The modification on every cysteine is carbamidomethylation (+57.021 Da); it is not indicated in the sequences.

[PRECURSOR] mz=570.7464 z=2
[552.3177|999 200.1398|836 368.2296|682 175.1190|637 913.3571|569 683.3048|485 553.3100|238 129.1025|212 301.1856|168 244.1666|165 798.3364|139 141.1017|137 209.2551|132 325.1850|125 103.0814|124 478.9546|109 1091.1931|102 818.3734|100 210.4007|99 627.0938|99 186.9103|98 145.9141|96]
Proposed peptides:
#1 NIDDCPNHR - very strong
Formula: C44H69N17O17S
Monoisotopic mass: 1139.4778 Da
Error: +0.4 ppm
Share of listed intensity explained: 42%
Bond coverage: 4 of 8
Source protein: Neurogenic locus notch homolog protein 2 (NOTCH2, Q04721)
Protein's organism: Homo sapiens
Measured neutral mass: 1139.478 Da
Assignments: y1 = 175.1190 | a2 = 200.1398 | y5 = 683.3048 | y6 = 798.3364 | y7 = 913.3571

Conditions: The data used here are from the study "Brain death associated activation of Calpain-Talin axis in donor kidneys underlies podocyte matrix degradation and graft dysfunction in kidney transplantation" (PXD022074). Sample: Homo sapiens. Conditions of this sample: run type: fraction series; material: kidney cortex biopsy, pooled; fraction: gel slice 05. Proteolysis: trypsin. Analysis was carried out on Q Exactive HF.